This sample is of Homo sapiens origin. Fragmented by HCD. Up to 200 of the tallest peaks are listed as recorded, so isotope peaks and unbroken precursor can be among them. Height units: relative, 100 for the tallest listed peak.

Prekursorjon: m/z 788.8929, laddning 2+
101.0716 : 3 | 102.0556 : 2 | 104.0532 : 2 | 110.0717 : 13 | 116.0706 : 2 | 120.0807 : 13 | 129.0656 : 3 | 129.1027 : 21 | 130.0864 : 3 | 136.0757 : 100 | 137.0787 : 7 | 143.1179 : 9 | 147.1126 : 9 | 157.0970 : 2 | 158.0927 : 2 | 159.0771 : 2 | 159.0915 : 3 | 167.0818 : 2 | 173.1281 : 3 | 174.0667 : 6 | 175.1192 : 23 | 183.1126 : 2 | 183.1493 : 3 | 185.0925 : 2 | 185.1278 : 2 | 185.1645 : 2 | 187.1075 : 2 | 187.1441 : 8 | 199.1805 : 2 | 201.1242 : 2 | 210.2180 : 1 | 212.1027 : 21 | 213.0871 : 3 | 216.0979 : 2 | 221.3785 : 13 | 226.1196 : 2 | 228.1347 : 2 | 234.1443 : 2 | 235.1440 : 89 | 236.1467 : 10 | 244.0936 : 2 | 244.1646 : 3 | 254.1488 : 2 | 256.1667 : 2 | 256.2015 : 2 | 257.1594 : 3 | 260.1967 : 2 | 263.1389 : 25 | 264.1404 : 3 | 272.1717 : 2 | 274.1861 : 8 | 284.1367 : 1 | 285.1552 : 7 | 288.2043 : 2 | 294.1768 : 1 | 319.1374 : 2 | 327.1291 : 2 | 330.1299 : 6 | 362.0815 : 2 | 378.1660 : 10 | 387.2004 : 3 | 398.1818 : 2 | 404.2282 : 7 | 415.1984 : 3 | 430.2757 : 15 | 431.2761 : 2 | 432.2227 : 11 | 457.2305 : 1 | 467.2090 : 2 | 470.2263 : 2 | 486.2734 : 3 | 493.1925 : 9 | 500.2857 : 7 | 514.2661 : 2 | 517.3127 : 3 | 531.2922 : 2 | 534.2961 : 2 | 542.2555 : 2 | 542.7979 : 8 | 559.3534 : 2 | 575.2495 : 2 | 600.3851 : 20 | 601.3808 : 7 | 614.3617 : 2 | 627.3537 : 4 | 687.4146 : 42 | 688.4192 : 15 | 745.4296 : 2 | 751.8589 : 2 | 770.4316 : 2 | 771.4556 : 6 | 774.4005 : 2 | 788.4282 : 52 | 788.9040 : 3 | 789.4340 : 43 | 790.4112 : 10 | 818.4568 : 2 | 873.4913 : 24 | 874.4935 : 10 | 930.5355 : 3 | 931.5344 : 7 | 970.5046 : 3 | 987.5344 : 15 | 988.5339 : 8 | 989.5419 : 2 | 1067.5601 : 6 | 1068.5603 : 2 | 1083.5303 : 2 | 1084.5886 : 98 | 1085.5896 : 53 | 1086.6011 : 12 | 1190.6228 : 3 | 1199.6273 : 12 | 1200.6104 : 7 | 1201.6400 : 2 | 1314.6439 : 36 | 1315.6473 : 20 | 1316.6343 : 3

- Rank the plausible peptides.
  YVDDPNWSGIGVVR
Confidence: very strong

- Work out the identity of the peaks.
  internal-GV-CO at 129.1027, imm Y at 136.0757, imm Y M+1 at 137.0787, internal-GV at 157.0970, y1-NH3 at 158.0927, imm W at 159.0915, y1 at 175.1192, internal-DP-CO at 185.0925, internal-PN at 212.1027, internal-DP at 213.0871, internal-GIG at 228.1347, a2 at 235.1440, a2 M+1 at 236.1467, internal-GVV at 256.1667, y2-NH3 at 257.1594, b2 at 263.1389, b2 M+1 at 264.1404, y2 at 274.1861, internal-DPN at 327.1291, internal-VDD at 330.1299, b3 at 378.1660, internal-PNW at 398.1818, y4 at 430.2757, y4 M+1 at 431.2761, b4 at 493.1925, y10++ at 542.7979, y6 at 600.3851, y7 at 687.4146, y7 M+1 at 688.4192, y8 at 873.4913, y8 M+1 at 874.4935, y9-NH3 at 970.5046, y9 at 987.5344, y9 M+1 at 988.5339, y9 M+2 at 989.5419, y10-NH3 at 1067.5601, y10-NH3 M+1 at 1068.5603, y10 at 1084.5886, y10 M+1 at 1085.5896, y10 M+2 at 1086.6011, y11 at 1199.6273, y12 at 1314.6439, y12 M+1 at 1315.6473

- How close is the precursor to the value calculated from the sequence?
  The theoretical value, m/z 788.8914, yields a relative error of +2.0 ppm.

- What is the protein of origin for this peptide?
  Pyridoxal-dependent decarboxylase domain-containing protein 1 (PDXDC1, Q6P996), residues 511 to 524.